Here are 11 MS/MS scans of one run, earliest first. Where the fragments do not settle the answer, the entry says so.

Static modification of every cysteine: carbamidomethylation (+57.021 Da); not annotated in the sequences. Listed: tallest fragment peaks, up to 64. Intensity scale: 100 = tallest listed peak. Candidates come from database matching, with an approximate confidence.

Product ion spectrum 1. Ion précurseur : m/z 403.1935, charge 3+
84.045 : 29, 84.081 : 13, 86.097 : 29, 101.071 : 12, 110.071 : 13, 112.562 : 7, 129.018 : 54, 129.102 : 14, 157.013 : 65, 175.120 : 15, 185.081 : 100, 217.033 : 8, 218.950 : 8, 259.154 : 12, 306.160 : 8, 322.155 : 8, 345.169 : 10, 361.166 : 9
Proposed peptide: RGMIQGQDM(+15.99)R
P(correct): 50%
Competing matches: RGM(+15.99)IQGQDMR, probability 40%
The site of the modification is ambiguous.
Species: Caulobacter vibrioides
Fragment ions, assuming the first:
84.045 : 29 immonium Q-NH3, 84.081 : 13 unassigned, 86.097 : 29 immonium L/I, 101.071 : 12 immonium Q, 110.071 : 13 unassigned, 112.562 : 7 unassigned, 129.018 : 54 unassigned, 129.102 : 14 unassigned, 157.013 : 65 unassigned, 175.120 : 15 y1, 185.081 : 100 unassigned, 217.033 : 8 unassigned, 218.950 : 8 unassigned, 259.154 : 12 unassigned, 306.160 : 8 unassigned, 322.155 : 8 y2, 345.169 : 10 b3, 361.166 : 9 unassigned

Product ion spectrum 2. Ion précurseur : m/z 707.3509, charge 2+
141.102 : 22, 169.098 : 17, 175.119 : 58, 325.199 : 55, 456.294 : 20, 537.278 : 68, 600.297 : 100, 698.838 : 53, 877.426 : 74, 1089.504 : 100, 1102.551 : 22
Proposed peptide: APRPDANANFGQR
P(correct): 90%
Competing matches: n/a
Mass error: -2.6 ppm; Bond coverage: 4 of 12; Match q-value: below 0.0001; Species: Caulobacter vibrioides
Fragment ions:
141.102 : 22 a2, 169.098 : 17 b2, 175.119 : 58 y1, 325.199 : 55 b3, 456.294 : 20 unassigned, 537.278 : 68 b5, 600.297 : 100 unassigned, 698.838 : 53 precursor-NH3²⁺, 877.426 : 74 y8, 1089.504 : 100 y10, 1102.551 : 22 unassigned

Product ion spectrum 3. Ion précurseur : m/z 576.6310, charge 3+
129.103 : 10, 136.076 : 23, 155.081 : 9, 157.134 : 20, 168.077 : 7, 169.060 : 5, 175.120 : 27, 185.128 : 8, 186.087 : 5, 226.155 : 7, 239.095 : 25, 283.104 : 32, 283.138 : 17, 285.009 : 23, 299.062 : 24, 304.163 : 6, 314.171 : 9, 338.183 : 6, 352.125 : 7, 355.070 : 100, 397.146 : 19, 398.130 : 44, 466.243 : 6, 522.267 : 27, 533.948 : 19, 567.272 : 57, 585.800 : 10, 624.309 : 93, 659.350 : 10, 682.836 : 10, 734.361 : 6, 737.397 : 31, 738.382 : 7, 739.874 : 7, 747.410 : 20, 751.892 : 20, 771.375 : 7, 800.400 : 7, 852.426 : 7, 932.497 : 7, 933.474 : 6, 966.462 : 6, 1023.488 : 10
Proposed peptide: GAPGQGSIQGQPKPYSR
P(correct): 99%
Competing matches: n/a
Mass error: -2.3 ppm; Bond coverage: 8 of 16; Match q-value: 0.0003; Species: Caulobacter vibrioides
Fragment ions:
129.103 : 10 unassigned, 136.076 : 23 immonium Y, 155.081 : 9 unassigned, 157.134 : 20 unassigned, 168.077 : 7 unassigned, 169.060 : 5 unassigned, 175.120 : 27 y1, 185.128 : 8 unassigned, 186.087 : 5 unassigned, 226.155 : 7 unassigned, 239.095 : 25 unassigned, 283.104 : 32 unassigned, 283.138 : 17 b4, 285.009 : 23 unassigned, 299.062 : 24 unassigned, 304.163 : 6 unassigned, 314.171 : 9 unassigned, 338.183 : 6 unassigned, 352.125 : 7 unassigned, 355.070 : 100 unassigned, 397.146 : 19 unassigned, 398.130 : 44 unassigned, 466.243 : 6 unassigned, 522.267 : 27 y4, 533.948 : 19 y15³⁺, 567.272 : 57 unassigned, 585.800 : 10 unassigned, 624.309 : 93 unassigned, 659.350 : 10 y12²⁺, 682.836 : 10 unassigned, 734.361 : 6 unassigned, 737.397 : 31 unassigned, 738.382 : 7 unassigned, 739.874 : 7 unassigned, 747.410 : 20 y6, 751.892 : 20 y14²⁺, 771.375 : 7 unassigned, 800.400 : 7 y15²⁺, 852.426 : 7 unassigned, 932.497 : 7 y8, 933.474 : 6 unassigned, 966.462 : 6 unassigned, 1023.488 : 10 unassigned

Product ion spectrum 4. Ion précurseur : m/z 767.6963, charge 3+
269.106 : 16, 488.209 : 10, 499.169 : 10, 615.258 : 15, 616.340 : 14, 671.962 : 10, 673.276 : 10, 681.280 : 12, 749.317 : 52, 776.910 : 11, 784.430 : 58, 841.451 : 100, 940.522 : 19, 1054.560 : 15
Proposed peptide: HMTGHGQPENGTNVGPAQIAER
P(correct): 90%
Competing matches: n/a
Mass error: -2.0 ppm; Bond coverage: 8 of 21; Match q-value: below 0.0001; Species: Caulobacter vibrioides
Fragment ions:
269.106 : 16 b2, 488.209 : 10 b9²⁺, 499.169 : 10 unassigned, 615.258 : 15 b12-H2O²⁺, 616.340 : 14 y5, 671.962 : 10 unassigned, 673.276 : 10 unassigned, 681.280 : 12 b13²⁺, 749.317 : 52 b7, 776.910 : 11 unassigned, 784.430 : 58 y7, 841.451 : 100 y8, 940.522 : 19 y9, 1054.560 : 15 y10

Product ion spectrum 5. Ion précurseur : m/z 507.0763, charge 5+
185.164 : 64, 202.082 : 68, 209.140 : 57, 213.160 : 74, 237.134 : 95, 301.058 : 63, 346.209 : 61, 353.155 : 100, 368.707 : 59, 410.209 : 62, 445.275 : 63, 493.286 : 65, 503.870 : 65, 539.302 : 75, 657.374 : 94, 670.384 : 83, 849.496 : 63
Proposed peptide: SNHSAAHLVHAALHHVLGPHVAQK
P(correct): 90%
Competing matches: n/a
Mass error: +1.3 ppm; Bond coverage: 7 of 23; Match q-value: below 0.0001; Species: Caulobacter vibrioides
Fragment ions:
185.164 : 64 unassigned, 202.082 : 68 b2, 209.140 : 57 unassigned, 213.160 : 74 unassigned, 237.134 : 95 unassigned, 301.058 : 63 unassigned, 346.209 : 61 y3, 353.155 : 100 b7²⁺, 368.707 : 59 y7²⁺, 410.209 : 62 unassigned, 445.275 : 63 y4, 493.286 : 65 y14³⁺, 503.870 : 65 unassigned, 539.302 : 75 unassigned, 657.374 : 94 unassigned, 670.384 : 83 unassigned, 849.496 : 63 y8

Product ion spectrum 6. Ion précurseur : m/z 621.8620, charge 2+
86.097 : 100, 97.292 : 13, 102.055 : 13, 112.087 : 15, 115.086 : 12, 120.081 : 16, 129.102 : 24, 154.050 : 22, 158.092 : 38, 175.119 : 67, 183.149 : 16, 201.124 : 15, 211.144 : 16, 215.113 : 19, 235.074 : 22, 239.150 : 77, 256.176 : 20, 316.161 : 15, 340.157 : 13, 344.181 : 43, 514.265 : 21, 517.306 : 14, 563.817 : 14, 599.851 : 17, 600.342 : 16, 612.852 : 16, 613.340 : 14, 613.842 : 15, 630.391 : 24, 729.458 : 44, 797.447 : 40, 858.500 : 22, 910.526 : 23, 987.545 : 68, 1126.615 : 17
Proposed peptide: VREEVLALTGR
P(correct): 99%
Competing matches: n/a
Mass error: +0.2 ppm; Bond coverage: 8 of 10; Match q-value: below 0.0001; Species: Caulobacter vibrioides
Fragment ions:
86.097 : 100 immonium L/I, 97.292 : 13 unassigned, 102.055 : 13 immonium E, 112.087 : 15 immonium R-NH3, 115.086 : 12 unassigned, 120.081 : 16 unassigned, 129.102 : 24 unassigned, 154.050 : 22 unassigned, 158.092 : 38 y1-NH3, 175.119 : 67 y1, 183.149 : 16 unassigned, 201.124 : 15 unassigned, 211.144 : 16 unassigned, 215.113 : 19 y2-NH3, 235.074 : 22 unassigned, 239.150 : 77 b2-NH3, 256.176 : 20 b2, 316.161 : 15 y3-NH3, 340.157 : 13 unassigned, 344.181 : 43 unassigned, 514.265 : 21 b4, 517.306 : 14 y5, 563.817 : 14 y10-NH3²⁺, 599.851 : 17 unassigned, 600.342 : 16 unassigned, 612.852 : 16 precursor-H2O²⁺, 613.340 : 14 unassigned, 613.842 : 15 unassigned, 630.391 : 24 y6, 729.458 : 44 y7, 797.447 : 40 b7, 858.500 : 22 y8, 910.526 : 23 b8, 987.545 : 68 y9, 1126.615 : 17 y10-NH3

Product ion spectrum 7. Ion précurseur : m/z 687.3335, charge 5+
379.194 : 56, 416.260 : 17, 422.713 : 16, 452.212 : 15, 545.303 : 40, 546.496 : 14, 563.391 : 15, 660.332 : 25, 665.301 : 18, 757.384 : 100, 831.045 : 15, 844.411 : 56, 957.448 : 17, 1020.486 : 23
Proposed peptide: AMASVKPMEPDPAHAPEAHAPPQEVSPDEALGR
P(correct): 60%
Competing matches: something unlisted, probability 40%
Fragment ions:
379.194 : 56 y7²⁺, 416.260 : 17 y4, 422.713 : 16 y8²⁺, 452.212 : 15 internal-PPQE, 545.303 : 40 y5, 546.496 : 14 unassigned, 563.391 : 15 unassigned, 660.332 : 25 y6, 665.301 : 18 unassigned, 757.384 : 100 y7, 831.045 : 15 unassigned, 844.411 : 56 y8, 957.448 : 17 unassigned, 1020.486 : 23 unassigned

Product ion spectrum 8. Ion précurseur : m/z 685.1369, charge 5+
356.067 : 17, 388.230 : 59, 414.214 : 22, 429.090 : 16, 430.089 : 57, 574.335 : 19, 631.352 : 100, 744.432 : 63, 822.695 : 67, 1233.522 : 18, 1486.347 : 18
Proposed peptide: IYHYPDQTGGKERYPCGQGEEIVIGSVVGGR
P(correct): 60%
Competing matches: something unlisted, probability 40%
Fragment ions:
356.067 : 17 unassigned, 388.230 : 59 y4, 414.214 : 22 b3, 429.090 : 16 unassigned, 430.089 : 57 unassigned, 574.335 : 19 y6, 631.352 : 100 y7, 744.432 : 63 y8, 822.695 : 67 b21³⁺, 1233.522 : 18 b21²⁺, 1486.347 : 18 unassigned

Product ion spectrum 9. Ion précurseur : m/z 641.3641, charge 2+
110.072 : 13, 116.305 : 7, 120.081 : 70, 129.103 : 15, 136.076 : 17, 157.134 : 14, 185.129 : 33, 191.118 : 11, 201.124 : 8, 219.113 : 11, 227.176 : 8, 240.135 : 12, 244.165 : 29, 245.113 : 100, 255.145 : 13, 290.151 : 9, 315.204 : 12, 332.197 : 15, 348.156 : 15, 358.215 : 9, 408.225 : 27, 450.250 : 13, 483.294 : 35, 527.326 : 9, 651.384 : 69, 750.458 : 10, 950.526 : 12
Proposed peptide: IAFAEVPAPAAPK
P(correct): 99%
Competing matches: n/a
Mass error: +0.6 ppm; Bond coverage: 7 of 12; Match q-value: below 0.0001; Species: Caulobacter vibrioides
Fragment ions:
110.072 : 13 unassigned, 116.305 : 7 unassigned, 120.081 : 70 immonium F, 129.103 : 15 y1-H2O, 136.076 : 17 unassigned, 157.134 : 14 a2, 185.129 : 33 b2, 191.118 : 11 internal-AF-CO, 201.124 : 8 unassigned, 219.113 : 11 internal-AF, 227.176 : 8 unassigned, 240.135 : 12 internal-APA, 244.165 : 29 y2, 245.113 : 100 unassigned, 255.145 : 13 unassigned, 290.151 : 9 internal-AFA, 315.204 : 12 y3, 332.197 : 15 b3, 348.156 : 15 internal-FAE, 358.215 : 9 unassigned, 408.225 : 27 internal-PAPAA, 450.250 : 13 unassigned, 483.294 : 35 y5, 527.326 : 9 unassigned, 651.384 : 69 y7, 750.458 : 10 y8, 950.526 : 12 y10

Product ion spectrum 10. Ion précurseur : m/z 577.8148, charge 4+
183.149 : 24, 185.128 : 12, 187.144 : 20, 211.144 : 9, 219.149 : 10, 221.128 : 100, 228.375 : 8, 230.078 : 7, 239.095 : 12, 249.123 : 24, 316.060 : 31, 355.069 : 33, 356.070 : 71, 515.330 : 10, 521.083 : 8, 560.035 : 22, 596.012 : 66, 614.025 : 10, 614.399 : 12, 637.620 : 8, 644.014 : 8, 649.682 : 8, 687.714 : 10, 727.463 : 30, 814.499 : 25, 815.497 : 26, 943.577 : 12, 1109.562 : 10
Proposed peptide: TFLGEVGPRPSTDHSLVLLNR
P(correct): 90%
Competing matches: n/a
Mass error: -1.5 ppm; Bond coverage: 5 of 20; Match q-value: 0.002; Species: Caulobacter vibrioides
Fragment ions:
183.149 : 24 unassigned, 185.128 : 12 unassigned, 187.144 : 20 unassigned, 211.144 : 9 unassigned, 219.149 : 10 unassigned, 221.128 : 100 a2, 228.375 : 8 unassigned, 230.078 : 7 unassigned, 239.095 : 12 unassigned, 249.123 : 24 b2, 316.060 : 31 unassigned, 355.069 : 33 unassigned, 356.070 : 71 unassigned, 515.330 : 10 y4, 521.083 : 8 unassigned, 560.035 : 22 unassigned, 596.012 : 66 unassigned, 614.025 : 10 unassigned, 614.399 : 12 y5, 637.620 : 8 unassigned, 644.014 : 8 unassigned, 649.682 : 8 y18³⁺, 687.714 : 10 unassigned, 727.463 : 30 unassigned, 814.499 : 25 y7, 815.497 : 26 unassigned, 943.577 : 12 unassigned, 1109.562 : 10 unassigned

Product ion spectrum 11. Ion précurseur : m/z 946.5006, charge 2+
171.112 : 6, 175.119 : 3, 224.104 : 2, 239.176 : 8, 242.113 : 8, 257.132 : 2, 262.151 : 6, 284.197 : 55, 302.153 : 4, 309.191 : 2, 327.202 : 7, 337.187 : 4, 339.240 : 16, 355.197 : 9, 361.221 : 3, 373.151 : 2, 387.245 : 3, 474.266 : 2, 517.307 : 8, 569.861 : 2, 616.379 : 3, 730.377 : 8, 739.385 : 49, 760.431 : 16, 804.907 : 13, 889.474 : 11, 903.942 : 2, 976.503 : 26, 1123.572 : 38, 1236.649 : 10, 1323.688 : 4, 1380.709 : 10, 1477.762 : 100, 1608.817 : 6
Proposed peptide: IGIMPGSIFSEGSVGVVSR
P(correct): 99%
Competing matches: n/a
Mass error: -0.4 ppm; Bond coverage: 15 of 18; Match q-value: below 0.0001; Species: Caulobacter vibrioides
Fragment ions:
171.112 : 6 b2, 175.119 : 3 y1, 224.104 : 2 internal-PGS-H2O, 239.176 : 8 unassigned, 242.113 : 8 internal-PGS, 257.132 : 2 unassigned, 262.151 : 6 y2, 284.197 : 55 b3, 302.153 : 4 internal-GIM, 309.191 : 2 unassigned, 327.202 : 7 unassigned, 337.187 : 4 unassigned, 339.240 : 16 unassigned, 355.197 : 9 internal-PGSI, 361.221 : 3 y3, 373.151 : 2 internal-MPGS, 387.245 : 3 unassigned, 474.266 : 2 unassigned, 517.307 : 8 y5, 569.861 : 2 unassigned, 616.379 : 3 y6, 730.377 : 8 y15-H2O²⁺, 739.385 : 49 y15²⁺, 760.431 : 16 y8, 804.907 : 13 y16²⁺, 889.474 : 11 y9, 903.942 : 2 unassigned, 976.503 : 26 y10, 1123.572 : 38 y11, 1236.649 : 10 y12, 1323.688 : 4 y13, 1380.709 : 10 y14, 1477.762 : 100 y15, 1608.817 : 6 y16

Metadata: Biological source: Caulobacter vibrioides. Sample details: strain: NA1000 derivative; material: cells; extract: anti-FLAG co-immunoprecipitation after formaldehyde crosslinking. The digesting enzyme was trypsin. The spectra come from Q Exactive Plus, and fragmentation was by HCD.